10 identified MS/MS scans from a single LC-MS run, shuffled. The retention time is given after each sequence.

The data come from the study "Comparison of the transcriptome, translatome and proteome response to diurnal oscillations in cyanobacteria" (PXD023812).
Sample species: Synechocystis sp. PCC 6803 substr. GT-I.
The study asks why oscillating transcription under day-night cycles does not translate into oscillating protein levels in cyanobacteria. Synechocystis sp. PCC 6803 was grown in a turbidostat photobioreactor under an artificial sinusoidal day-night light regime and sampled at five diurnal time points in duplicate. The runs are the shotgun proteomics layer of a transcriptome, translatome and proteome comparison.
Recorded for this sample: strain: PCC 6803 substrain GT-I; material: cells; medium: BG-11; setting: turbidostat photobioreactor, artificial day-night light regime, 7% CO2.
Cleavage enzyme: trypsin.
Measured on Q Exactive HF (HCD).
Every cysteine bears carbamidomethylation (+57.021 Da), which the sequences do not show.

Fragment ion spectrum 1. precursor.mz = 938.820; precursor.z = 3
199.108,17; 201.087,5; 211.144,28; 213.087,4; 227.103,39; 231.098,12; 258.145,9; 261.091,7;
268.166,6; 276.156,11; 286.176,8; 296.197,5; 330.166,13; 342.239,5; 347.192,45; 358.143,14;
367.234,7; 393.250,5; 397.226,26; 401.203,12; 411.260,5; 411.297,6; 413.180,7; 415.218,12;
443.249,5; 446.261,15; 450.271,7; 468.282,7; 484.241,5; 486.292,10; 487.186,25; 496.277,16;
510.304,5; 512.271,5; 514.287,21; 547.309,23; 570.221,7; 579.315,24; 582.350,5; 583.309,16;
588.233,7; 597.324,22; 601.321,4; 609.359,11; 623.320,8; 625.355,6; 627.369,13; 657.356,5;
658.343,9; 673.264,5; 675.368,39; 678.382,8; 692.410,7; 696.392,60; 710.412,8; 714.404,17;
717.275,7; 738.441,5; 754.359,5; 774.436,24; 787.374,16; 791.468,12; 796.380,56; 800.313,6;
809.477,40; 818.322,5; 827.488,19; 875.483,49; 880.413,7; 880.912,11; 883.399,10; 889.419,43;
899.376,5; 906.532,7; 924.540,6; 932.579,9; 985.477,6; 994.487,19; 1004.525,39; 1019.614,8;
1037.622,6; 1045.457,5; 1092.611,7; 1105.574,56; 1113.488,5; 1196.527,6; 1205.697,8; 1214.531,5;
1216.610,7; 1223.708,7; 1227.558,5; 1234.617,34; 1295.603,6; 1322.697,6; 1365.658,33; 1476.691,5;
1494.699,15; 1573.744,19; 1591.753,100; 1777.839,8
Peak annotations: y2 (276.156) | y3 (347.192) | y4 (446.261) | y5 (547.309) | y6 (675.368) | y7 (774.436) | y8 (875.483) | y9 (1004.525) | y10 (1105.574) | y11 (1234.617) | y12 (1365.658) | y13 (1494.699) | y14 (1591.753) | y14^2 (796.380) | y15 (1777.839) | y15^2 (889.419) | y17^2 (994.487) | b3 (286.176) | b4 (415.218) | b5 (514.287) | b6 (627.369) | b7 (714.404) | b8 (827.488) | b9 (924.540) | b10 (1037.622) | b11 (1223.708) | y2-H2O (258.145) | y3-NH3 (330.166) | y6-H2O (657.356) | y6-NH3 (658.343) | y11-H2O (1216.610) | y13-H2O (1476.691) | y14-H2O (1573.744) | y14-H2O^2 (787.374) | y15-H2O^2 (880.413) | y15-NH3^2 (880.912) | y17-H2O^2 (985.477) | b3-H2O (268.166) | b5-H2O (496.277) | b6-H2O (609.359) | b7-H2O (696.392) | b8-H2O (809.477) | b9-H2O (906.532) | b10-H2O (1019.614) | b11-H2O (1205.697) | a5 (486.292) | int. PE-CO (199.108) | int. AE (201.087) | int. LP (211.144) | int. TE-H2O (213.087) | int. PE (227.103) | int. TE (231.098) | int. EM (261.091) | int. PEM (358.143) | int. PIW (397.226) | int. ATEV (401.203) | int. LSLP (411.260) | int. WPE (413.180) | int. TEVL (443.249) | int. PEME (487.186) | int. LPIW (510.304) | int. PEMET (588.233) | int. PIWPE (623.320) | int. PEMETE (717.275) | int. PIWPEM (754.359)
Possible identities:
* LATEVLSLPIWPEMETETVQTVAEK: 99%
Retention time: 69.3 min

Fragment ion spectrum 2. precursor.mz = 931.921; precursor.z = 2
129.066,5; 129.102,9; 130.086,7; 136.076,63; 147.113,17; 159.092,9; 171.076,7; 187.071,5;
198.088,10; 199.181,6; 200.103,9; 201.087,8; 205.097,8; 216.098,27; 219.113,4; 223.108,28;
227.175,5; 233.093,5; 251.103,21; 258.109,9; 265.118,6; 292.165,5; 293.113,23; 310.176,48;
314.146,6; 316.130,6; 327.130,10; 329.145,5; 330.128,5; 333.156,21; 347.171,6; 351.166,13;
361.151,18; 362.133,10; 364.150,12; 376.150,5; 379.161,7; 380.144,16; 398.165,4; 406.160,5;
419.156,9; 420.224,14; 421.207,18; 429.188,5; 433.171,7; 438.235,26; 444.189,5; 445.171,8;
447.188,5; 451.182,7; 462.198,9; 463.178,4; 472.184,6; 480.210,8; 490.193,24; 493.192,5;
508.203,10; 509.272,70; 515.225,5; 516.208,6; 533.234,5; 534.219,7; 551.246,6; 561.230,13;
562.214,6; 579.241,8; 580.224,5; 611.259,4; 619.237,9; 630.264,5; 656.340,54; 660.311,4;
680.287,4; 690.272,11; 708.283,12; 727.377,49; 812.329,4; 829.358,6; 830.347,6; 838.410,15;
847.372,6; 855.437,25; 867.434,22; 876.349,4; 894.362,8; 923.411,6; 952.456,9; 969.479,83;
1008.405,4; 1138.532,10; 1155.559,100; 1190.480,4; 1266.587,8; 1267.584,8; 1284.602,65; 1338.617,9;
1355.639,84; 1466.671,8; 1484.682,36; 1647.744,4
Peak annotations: y1 (147.113) | y2 (310.176) | y3 (438.235) | y4 (509.272) | y5 (656.340) | y6 (727.377) | y7 (855.437) | y8 (969.479) | y9 (1155.559) | y10 (1284.602) | y11 (1355.639) | y12 (1484.682) | y13 (1647.744) | b2 (129.066) | b3 (216.098) | b4 (379.161) | b5 (508.203) | b6 (579.241) | b7 (708.283) | b8 (894.362) | b9 (1008.405) | y1-H2O (129.102) | y1-NH3 (130.086) | y2-H2O (292.165) | y3-H2O (420.224) | y3-NH3 (421.207) | y7-NH3 (838.410) | y8-NH3 (952.456) | y9-NH3 (1138.532) | y10-H2O (1266.587) | y10-NH3 (1267.584) | y11-NH3 (1338.617) | y12-H2O (1466.671) | b3-H2O (198.088) | b4-H2O (361.151) | b5-H2O (490.193) | b6-H2O (561.230) | b7-H2O (690.272) | b8-H2O (876.349) | b11-NH3 (1190.480) | a4 (351.166) | a5 (480.210) | a6 (551.246) | a7 (680.287) | parent-NH3^2 (923.411) | int. QA (200.103) | int. EA (201.087) | int. AF (219.113) | int. SY-CO (223.108) | int. SY-H2O (233.093) | int. SY (251.103) | int. YE-CO (265.118) | int. YE (293.113) | int. NQA (314.146) | int. EW (316.130) | int. EAE (330.128) | int. QAF (347.171) | int. SYE-H2O (362.133) | int. YEA (364.150) | int. SYE (380.144) | int. WNQ (429.188) | int. ASYE (451.182) | int. YEAE (493.192) | int. EAEW (516.208) | immonium Y (136.076) | immonium W (159.092)
Possible identities:
* GASYEAEWNQAFAQYK: 99%
Retention time: 47.7 min

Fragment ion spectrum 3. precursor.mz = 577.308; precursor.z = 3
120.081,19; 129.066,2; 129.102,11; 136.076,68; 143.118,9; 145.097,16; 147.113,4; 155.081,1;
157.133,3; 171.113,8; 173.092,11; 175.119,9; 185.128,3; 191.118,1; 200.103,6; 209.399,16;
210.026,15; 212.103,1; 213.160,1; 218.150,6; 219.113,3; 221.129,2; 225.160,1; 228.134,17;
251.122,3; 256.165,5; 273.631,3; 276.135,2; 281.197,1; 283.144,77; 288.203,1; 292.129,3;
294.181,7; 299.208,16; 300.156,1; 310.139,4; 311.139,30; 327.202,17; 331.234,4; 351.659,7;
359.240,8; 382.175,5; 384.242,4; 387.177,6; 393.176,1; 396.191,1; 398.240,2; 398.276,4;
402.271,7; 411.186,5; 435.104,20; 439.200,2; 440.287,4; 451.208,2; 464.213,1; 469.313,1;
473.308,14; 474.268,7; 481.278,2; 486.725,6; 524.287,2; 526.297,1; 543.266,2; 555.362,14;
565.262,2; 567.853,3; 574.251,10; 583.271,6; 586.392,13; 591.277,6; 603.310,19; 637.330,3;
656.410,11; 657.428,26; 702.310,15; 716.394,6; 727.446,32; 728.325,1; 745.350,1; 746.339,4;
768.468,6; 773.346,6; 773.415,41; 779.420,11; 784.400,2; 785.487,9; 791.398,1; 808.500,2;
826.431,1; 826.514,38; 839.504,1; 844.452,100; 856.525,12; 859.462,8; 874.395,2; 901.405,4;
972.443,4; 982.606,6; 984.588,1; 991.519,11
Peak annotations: y1 (147.113) | y2 (218.150) | y3 (331.234) | y4 (402.271) | y5 (473.308) | y6 (586.392) | y7 (657.428) | y8 (785.487) | y9 (856.525) | y10 (984.588) | y15^2 (779.420) | b2 (173.092) | b6 (583.271) | b7 (746.339) | b8 (874.395) | y1-H2O (129.102) | y8-NH3 (768.468) | y9-NH3 (839.504) | b2-H2O (155.081) | b5-H2O (464.213) | b6-H2O (565.262) | b7-H2O (728.325) | a2 (145.097) | int. ALA (256.165) | int. PPD (310.139) | int. ALAA (327.202) | int. TYQ (393.176) | int. PPDT (411.186) | int. PPDTY (574.251) | int. PPDTYQ (702.310) | immonium Y (136.076)
Possible identities:
* TAPPDTYQAQALAALAK: 99%
Further peaks fit a co-eluting peptide: YFAGIEDALR (2+), giving y1 (175.119) | y2 (288.203) | b2 (311.139) | y3 (359.240) | b3 (382.175) | b4 (439.200) | y4 (474.268) | y5 (603.310) | y6 (716.394) | y7 (773.415) | y8 (844.452) | y9 (991.519)
Retention time: 46.8 min

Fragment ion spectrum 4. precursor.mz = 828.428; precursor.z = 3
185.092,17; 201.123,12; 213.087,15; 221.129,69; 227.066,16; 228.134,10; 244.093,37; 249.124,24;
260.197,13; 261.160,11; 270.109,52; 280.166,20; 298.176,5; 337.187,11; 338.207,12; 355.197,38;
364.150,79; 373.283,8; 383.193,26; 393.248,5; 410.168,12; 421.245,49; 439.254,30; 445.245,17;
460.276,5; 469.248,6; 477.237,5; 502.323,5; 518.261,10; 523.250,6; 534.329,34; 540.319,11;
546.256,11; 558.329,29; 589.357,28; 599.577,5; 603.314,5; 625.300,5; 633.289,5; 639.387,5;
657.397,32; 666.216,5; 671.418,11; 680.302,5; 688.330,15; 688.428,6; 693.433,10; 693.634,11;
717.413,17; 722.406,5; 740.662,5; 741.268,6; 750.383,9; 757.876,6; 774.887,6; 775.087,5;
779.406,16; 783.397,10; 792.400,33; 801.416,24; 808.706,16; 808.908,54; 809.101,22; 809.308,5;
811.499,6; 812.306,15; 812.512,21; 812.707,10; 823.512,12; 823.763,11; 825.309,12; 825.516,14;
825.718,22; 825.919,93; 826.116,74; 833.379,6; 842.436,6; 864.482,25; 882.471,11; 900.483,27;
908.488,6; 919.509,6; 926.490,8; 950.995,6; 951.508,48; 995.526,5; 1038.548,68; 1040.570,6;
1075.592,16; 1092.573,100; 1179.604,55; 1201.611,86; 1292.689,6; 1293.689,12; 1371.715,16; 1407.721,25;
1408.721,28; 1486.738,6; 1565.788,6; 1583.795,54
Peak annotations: y2 (260.197) | y3 (373.283) | y4 (502.323) | y5 (589.357) | y6 (717.413) | y7 (864.482) | y8 (951.508) | y9 (1038.548) | y10 (1201.611) | y12 (1371.715) | y13 (1486.738) | y14 (1583.795) | y14^2 (792.400) | b2 (244.093) | b6 (688.330) | b7 (801.416) | b8 (900.483) | y14-H2O (1565.788) | b2-NH3 (227.066) | b4-H2O (410.168) | b5-H2O (523.250) | b7-H2O (783.397) | b8-H2O (882.471) | int. PDG (270.109) | int. PSI-H2O (280.166) | int. PSI (298.176) | int. PDGI (383.193) | int. PSIF (445.245) | int. PDGIY (546.256) | int. PSIFL (558.329) | int. PDGIYS (633.289) | int. PSIFLV (657.397)
Possible identities:
* DQPSIFLVPDGIYSSFQSELIK: 99%
Retention time: 75.1 min

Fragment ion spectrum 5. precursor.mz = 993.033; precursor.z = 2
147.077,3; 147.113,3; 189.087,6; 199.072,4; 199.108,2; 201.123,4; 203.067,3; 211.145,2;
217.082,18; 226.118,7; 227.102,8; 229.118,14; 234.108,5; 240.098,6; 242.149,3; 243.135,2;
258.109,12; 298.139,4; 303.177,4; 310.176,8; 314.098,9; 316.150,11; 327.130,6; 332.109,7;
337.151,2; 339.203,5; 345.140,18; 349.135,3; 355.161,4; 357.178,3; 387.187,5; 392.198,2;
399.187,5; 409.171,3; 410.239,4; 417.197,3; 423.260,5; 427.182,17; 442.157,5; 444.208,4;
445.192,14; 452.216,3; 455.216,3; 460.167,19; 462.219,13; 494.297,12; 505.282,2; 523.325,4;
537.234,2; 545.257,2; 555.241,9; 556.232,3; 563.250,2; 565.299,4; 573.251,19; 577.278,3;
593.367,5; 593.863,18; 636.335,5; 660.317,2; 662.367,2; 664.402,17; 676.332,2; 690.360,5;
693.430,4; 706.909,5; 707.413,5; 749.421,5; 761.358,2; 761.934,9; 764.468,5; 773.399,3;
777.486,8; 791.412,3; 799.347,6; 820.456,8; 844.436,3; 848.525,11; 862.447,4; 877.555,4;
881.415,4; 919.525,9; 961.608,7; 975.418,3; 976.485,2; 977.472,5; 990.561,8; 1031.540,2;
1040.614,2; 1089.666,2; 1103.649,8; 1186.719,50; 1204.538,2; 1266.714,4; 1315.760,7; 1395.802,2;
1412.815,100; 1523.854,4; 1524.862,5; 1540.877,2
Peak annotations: y1 (147.113) | y2 (310.176) | y3 (423.260) | y4 (494.297) | y5 (593.367) | y6 (664.402) | y7 (777.486) | y8 (848.525) | y9 (961.608) | y10 (1089.666) | y11 (1186.719) | y11^2 (593.863) | y12 (1315.760) | y13 (1412.815) | y13^2 (706.909) | y14 (1540.877) | b2 (229.118) | b3 (316.150) | b4 (445.192) | b5 (573.251) | b7 (799.347) | y14-NH3 (1523.854) | y14-H2O^2 (761.934) | b3-H2O (298.139) | b4-H2O (427.182) | b5-H2O (555.241) | a2 (201.123) | a4 (417.197) | a5 (545.257) | int. SE-CO (189.087) | int. SE-H2O (199.072) | int. PE-CO (199.108) | int. DS (203.067) | int. SE (217.082) | int. QP (226.118) | int. PE (227.102) | int. EQ-H2O (240.098) | int. QL (242.149) | int. EQ (258.109) | int. DSE-H2O (314.098) | int. SEQ-H2O (327.130) | int. DSE (332.109) | int. EQP-H2O (337.151) | int. PQL (339.203) | int. SEQ (345.140) | int. EQP (355.161) | int. PQLA (410.239) | int. QPEP (452.216) | int. DSEQ (460.167) | int. PQLAI (523.325) | int. PEPQL (565.299) | int. PEPQLA (636.335) | y13^2 13C (707.413) | y14-NH3 13C (1524.862)
Possible identities:
* IDSEQPEPQLAIAVALYK: 99%
Retention time: 57.8 min

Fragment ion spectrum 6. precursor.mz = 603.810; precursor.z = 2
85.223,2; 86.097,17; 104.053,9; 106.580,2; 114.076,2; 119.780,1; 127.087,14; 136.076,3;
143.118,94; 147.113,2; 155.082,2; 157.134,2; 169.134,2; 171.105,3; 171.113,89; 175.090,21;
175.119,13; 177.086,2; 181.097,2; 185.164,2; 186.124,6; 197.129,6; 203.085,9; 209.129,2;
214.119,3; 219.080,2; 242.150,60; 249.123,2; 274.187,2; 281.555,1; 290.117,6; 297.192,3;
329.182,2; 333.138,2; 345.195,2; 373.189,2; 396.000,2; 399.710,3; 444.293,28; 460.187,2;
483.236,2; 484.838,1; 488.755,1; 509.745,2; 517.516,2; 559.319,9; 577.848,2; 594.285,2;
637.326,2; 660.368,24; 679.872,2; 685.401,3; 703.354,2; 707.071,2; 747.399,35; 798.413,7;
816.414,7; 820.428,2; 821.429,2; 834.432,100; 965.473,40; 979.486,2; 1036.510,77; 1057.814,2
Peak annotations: y1 (175.119) | y2 (274.187) | y4 (444.293) | y5 (559.319) | y6 (660.368) | y7 (747.399) | y8 (834.432) | y9 (965.473) | y9^2 (483.236) | y10 (1036.510) | b2 (171.113) | b3 (242.150) | b4 (373.189) | y8-H2O (816.414) | a2 (143.118) | a4 (345.195) | int. AM-CO (175.090) | int. AM (203.085) | int. MS (219.080) | int. AMS (290.117) | immonium L/I (86.097) | immonium M (104.053)
Possible identities:
* AVAMSSTDGLVR: 99%
Retention time: 33.3 min

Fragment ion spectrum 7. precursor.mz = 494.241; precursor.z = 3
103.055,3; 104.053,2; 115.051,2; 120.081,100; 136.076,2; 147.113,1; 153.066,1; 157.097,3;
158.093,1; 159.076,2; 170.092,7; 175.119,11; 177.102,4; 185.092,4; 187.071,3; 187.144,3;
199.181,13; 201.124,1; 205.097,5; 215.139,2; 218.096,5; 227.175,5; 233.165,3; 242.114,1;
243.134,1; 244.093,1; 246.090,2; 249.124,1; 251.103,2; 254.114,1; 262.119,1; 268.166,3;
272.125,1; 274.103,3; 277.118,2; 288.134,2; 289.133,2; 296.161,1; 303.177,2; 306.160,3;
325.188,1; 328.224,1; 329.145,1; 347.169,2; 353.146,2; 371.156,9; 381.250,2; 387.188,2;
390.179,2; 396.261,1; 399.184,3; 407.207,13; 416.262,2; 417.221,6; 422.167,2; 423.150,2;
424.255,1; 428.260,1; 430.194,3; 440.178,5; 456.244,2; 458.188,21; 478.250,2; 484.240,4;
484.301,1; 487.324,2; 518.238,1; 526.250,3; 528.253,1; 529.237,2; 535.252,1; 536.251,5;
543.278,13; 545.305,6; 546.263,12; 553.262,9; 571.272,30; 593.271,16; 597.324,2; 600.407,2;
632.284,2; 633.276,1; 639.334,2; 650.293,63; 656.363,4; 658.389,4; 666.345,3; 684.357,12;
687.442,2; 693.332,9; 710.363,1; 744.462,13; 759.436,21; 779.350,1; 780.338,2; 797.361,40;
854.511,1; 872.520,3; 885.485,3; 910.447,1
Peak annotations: y1 (175.119) | y2 (306.160) | y3 (407.207) | y4 (536.251) | y5 (593.271) | y6 (650.293) | y7 (797.361) | y7^2 (399.184) | y8 (910.447) | b2 (185.092) | b3 (272.125) | b4 (329.145) | b5 (458.188) | b6 (571.272) | b7 (684.357) | y1-NH3 (158.093) | y2-NH3 (289.133) | y3-NH3 (390.179) | y4-H2O (518.238) | y5-H2O^2 (288.134) | y6-H2O (632.284) | y7-H2O (779.350) | y7-NH3 (780.338) | b3-H2O (254.114) | b5-H2O (440.178) | b6-H2O (553.262) | b7-H2O (666.345) | a2 (157.097) | a5 (430.194) | a6 (543.278) | a7 (656.363) | int. GG (115.051) | int. GE-CO (159.076) | int. FG-CO (177.102) | int. GE (187.071) | int. FG (205.097) | int. EI-CO (215.139) | int. PSG (242.114) | int. EI (243.134) | int. GGE (244.093) | int. FGG (262.119) | int. SGE (274.103) | int. PSGE (371.156) | int. SGEI (387.188) | int. PSGEI (484.240) | int. PSGEII (597.324) | immonium M (104.053) | immonium F (120.081)
Possible identities:
* SPSGEIIFGGETMR: 99%
Further peaks fit a co-eluting peptide: ILTLEQLR (2+), giving b2 (227.175) | b3 (328.224) | y3 (416.262) | y4 (545.305) | y5 (658.389) | y6 (759.436) | y7 (872.520)
Retention time: 43.6 min

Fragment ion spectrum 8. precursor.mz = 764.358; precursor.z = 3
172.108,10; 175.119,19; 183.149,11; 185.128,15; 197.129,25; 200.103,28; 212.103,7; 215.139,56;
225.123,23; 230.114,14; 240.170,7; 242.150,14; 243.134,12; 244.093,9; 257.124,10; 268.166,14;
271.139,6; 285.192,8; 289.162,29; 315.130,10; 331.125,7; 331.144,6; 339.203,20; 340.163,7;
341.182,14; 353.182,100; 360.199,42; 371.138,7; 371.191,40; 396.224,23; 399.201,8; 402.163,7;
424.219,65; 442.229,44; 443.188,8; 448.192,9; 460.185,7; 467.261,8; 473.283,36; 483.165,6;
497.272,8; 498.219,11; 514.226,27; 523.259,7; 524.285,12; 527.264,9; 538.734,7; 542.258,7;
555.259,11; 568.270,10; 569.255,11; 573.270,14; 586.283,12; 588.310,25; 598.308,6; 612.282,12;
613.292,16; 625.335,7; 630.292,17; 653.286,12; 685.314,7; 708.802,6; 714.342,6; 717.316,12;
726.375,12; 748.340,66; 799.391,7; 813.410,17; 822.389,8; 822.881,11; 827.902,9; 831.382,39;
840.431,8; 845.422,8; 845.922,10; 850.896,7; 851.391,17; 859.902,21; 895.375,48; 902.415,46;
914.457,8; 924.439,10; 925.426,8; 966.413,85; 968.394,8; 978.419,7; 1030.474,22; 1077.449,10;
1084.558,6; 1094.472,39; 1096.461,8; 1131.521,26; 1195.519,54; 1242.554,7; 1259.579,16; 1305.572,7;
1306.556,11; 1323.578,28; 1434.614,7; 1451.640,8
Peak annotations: y1 (175.119) | y2 (289.162) | y3 (360.199) | y4 (473.283) | y5 (588.310) | y6 (748.340) | y7 (895.375) | y7^2 (448.192) | y8 (966.413) | y9 (1094.472) | y10 (1195.519) | y11 (1323.578) | y12 (1451.640) | y14^2 (831.382) | y15^2 (859.902) | y16^2 (925.426) | b2 (243.134) | b3 (371.191) | b4 (442.229) | b5 (573.270) | b6 (630.292) | b8 (840.431) | y8-CH4SO (902.415) | y9-CH4SO (1030.474) | y9-NH3 (1077.449) | y9-H2O^2 (538.734) | y10-CH4SO (1131.521) | y11-CH4SO (1259.579) | y11-H2O (1305.572) | y11-NH3 (1306.556) | y11-H2O^2 (653.286) | y12-NH3 (1434.614) | y12-H2O^2 (717.316) | y14-CH4SO^2 (799.391) | y14-H2O^2 (822.389) | y14-NH3^2 (822.881) | y15-CH4SO^2 (827.902) | y15-H2O^2 (850.896) | y15-NH3^2 (851.391) | b2-H2O (225.123) | b3-H2O (353.182) | b4-H2O (424.219) | b5-H2O (555.259) | b6-H2O (612.282) | a2 (215.139) | int. QA-CO (172.108) | int. LA (185.128) | int. QA (200.103) | int. QT-H2O (212.103) | int. QT (230.114) | int. IQ (242.150) | int. QQ (257.124) | int. GPL (268.166) | int. QAM (331.144) | int. PLQ (339.203) | int. GPLQ (396.224) | int. CDLA (460.185) | int. PLQQ (467.261)
Possible identities:
* EIQAMGPLQQTQAM[Oxidation]CDLANR: 99%
Retention time: 41.6 min

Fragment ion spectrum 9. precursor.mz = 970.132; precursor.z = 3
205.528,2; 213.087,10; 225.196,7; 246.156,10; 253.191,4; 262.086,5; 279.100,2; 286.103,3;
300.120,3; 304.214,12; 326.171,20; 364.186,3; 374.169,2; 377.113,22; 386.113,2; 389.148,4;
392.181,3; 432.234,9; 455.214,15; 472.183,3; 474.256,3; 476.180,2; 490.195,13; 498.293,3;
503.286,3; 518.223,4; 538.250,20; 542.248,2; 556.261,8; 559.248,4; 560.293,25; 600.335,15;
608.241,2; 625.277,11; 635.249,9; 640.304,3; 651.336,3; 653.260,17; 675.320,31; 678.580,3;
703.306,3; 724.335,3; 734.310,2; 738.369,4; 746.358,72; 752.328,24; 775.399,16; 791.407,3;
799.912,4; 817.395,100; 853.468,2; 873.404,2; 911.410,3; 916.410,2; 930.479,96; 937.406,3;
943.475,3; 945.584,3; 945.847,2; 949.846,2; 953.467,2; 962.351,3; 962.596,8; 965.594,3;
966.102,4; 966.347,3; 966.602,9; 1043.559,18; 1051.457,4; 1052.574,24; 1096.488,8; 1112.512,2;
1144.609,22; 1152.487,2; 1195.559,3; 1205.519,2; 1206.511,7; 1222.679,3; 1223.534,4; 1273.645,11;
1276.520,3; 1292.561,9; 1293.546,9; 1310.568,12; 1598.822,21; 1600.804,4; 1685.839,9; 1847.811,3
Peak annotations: y2 (246.156) | y3 (432.234) | y4 (560.293) | y5 (675.320) | y6 (746.358) | y7 (817.395) | y8 (930.479) | y9 (1043.559) | y10 (1144.609) | y11 (1273.645) | y14 (1598.822) | y14^2 (799.912) | y15 (1685.839) | b2 (262.086) | b3 (377.113) | b4 (490.195) | b5 (653.260) | b6 (752.328) | b8 (937.406) | b9 (1051.457) | b11 (1223.534) | b12 (1310.568) | b4-H2O (472.183) | b5-H2O (635.249) | b6-H2O (734.310) | b11-H2O (1205.519) | b11-NH3 (1206.511) | b12-H2O (1292.561) | b12-NH3 (1293.546) | b17-H2O (1847.811) | a6 (724.335) | int. PD (213.087) | int. SPD (300.120) | int. PDL (326.171) | int. NTAS (374.169) | int. CDL (389.148) | int. DLY (392.181) | int. PDLE (455.214) | int. PDLET (556.261)
Possible identities:
* TCDLYVGQNTASPDLETILAADQWAR: 99%
Retention time: 63.4 min

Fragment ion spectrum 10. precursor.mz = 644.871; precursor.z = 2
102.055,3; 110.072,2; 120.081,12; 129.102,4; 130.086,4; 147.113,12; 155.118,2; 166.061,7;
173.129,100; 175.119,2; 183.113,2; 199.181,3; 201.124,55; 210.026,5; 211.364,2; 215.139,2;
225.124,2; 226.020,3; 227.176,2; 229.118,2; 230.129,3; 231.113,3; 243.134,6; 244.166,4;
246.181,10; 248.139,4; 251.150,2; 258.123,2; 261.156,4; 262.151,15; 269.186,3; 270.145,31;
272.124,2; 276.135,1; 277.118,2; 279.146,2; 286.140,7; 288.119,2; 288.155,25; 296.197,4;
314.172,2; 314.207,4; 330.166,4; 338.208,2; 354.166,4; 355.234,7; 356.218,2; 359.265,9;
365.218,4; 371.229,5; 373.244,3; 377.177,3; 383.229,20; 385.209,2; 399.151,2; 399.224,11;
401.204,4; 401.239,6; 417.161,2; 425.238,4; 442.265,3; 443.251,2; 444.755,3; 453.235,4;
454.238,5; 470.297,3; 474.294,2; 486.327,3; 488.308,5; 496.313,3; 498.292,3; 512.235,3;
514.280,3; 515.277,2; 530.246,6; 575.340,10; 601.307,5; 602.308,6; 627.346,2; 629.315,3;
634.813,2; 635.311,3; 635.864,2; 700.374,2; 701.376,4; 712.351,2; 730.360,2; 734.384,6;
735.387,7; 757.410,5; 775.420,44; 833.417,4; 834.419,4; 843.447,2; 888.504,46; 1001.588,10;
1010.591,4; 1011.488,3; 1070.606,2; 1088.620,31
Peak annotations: y1 (147.113) | y2 (246.181) | y3 (359.265) | y4 (488.308) | y5 (575.340) | y7 (775.420) | y8 (888.504) | y8^2 (444.755) | y9 (1001.588) | y10 (1088.620) | b2 (201.124) | b3 (288.155) | b4 (401.239) | y1-H2O (129.102) | y1-NH3 (130.086) | y4-H2O (470.297) | y7-H2O (757.410) | y10-H2O (1070.606) | b2-H2O (183.113) | b3-H2O (270.145) | b4-H2O (383.229) | b5-H2O (496.313) | a2 (173.129) | a4 (373.244) | parent-H2O^2 (635.864) | int. LL-CO (199.181) | int. LE-CO (215.139) | int. LE-H2O (225.124) | int. LL (227.176) | int. LE (243.134) | int. EAS (288.119) | int. LSL-H2O (296.197) | int. LEA (314.172) | int. LSL (314.207) | int. SEL (330.166) | int. LLE-H2O (338.208) | int. LLE (356.218) | int. LEAS (401.204) | int. EASE (417.161) | int. SLLE (443.251) | immonium E (102.055)
Possible identities:
* SLSLLEASELVK: 99%
Retention time: 54.2 min